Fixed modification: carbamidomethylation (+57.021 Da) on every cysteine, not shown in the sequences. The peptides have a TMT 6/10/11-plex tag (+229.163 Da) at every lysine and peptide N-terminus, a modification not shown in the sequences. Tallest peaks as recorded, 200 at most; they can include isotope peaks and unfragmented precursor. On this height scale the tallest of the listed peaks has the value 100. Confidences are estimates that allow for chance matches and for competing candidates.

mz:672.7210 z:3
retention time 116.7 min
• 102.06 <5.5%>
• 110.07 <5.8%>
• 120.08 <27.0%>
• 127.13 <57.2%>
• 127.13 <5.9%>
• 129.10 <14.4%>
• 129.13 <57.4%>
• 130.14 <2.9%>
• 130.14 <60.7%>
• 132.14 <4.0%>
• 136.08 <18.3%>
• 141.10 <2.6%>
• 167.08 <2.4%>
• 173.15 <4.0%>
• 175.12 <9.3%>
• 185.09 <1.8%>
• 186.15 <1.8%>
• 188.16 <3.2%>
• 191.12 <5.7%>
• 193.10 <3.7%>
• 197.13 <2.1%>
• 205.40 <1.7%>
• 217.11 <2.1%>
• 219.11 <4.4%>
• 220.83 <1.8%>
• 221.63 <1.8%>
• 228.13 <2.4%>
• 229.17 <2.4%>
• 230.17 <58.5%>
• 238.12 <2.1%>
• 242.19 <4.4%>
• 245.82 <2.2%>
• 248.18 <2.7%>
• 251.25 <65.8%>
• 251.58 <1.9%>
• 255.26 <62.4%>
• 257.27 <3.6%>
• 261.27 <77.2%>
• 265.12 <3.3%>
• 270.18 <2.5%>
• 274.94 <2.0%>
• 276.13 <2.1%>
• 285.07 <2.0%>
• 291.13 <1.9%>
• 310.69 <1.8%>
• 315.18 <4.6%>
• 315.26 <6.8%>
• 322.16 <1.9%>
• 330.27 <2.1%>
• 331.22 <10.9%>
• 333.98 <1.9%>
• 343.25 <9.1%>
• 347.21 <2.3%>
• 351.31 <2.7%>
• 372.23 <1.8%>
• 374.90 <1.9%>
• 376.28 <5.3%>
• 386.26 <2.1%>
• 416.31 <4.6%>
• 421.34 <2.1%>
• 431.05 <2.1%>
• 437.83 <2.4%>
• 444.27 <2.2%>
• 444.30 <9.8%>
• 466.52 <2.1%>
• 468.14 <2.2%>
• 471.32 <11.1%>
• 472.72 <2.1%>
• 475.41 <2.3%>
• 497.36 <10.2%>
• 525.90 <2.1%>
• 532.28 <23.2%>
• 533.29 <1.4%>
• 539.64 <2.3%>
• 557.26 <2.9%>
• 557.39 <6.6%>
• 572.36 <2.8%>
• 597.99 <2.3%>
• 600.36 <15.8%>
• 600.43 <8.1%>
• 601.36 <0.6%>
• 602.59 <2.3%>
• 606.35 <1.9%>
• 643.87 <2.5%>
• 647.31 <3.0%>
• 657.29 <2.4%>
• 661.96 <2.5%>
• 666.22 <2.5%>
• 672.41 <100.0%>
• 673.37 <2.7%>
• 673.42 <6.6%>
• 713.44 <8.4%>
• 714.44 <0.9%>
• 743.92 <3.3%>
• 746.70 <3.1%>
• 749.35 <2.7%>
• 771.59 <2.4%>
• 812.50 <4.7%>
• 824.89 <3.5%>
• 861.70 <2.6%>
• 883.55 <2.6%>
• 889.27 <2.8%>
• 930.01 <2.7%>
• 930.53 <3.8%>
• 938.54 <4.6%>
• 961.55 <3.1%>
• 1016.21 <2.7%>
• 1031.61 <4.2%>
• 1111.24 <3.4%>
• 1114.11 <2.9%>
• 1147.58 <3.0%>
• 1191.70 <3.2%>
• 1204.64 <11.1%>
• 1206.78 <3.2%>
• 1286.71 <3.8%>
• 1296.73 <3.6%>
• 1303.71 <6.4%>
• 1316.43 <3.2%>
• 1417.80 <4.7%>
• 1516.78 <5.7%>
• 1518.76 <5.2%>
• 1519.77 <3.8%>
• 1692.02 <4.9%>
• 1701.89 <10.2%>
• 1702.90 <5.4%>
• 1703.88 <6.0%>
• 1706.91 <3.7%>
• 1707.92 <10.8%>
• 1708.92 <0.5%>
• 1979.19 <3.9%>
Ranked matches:
#1 LQELVAEKDQGATR | very strong, 99%
Precursor error: -0.3 ppm
Backbone bonds with an ion: 10 of 13
Organism: Mytilus galloprovincialis
Measured neutral mass: 2015.141 Da
Residues whose order the peaks leave open: E7-K8, Q10-G11, A12-T13
Fragment matches: 175.12 [y1]; 347.21 [y3]; 532.28 [y5]; 647.31 [y6]; 1204.64 [y9]; 1303.71 [y10]; 343.25 [b1]; 471.32 [b2]; 600.36 [b3]; 713.44 [b4]; 812.50 [b5]; 883.55 [b6]; 1286.71 [y10-NH3]; 315.26 [a1]; 572.36 [a3]; 102.06 [immonium E]; 230.17 [intact tag]; 127.13 [reporter ion]; 127.13 [reporter ion]; 129.13 [reporter ion]; 130.14 [reporter ion]; 130.14 [reporter ion]; 533.29 [y5 M+1]; 601.36 [b3 M+1]; 714.44 [b4 M+1]

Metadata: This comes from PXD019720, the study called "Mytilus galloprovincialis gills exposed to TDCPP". Sampled organism(s): Mytilus galloprovincialis. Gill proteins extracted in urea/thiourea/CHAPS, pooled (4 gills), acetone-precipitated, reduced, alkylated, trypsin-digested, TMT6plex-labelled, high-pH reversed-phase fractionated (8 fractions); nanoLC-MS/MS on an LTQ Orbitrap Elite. Sample conditions: run type: fraction series; material: gills; mixed conditions: control, solvent control (acetone) and TDCPP 10 µg/L at 7 and 28 days; extract: high pH reversed-phase peptide fraction; fraction: fraction 4. Cleavage enzyme: trypsin. Acquisition instrument: LTQ Orbitrap Elite.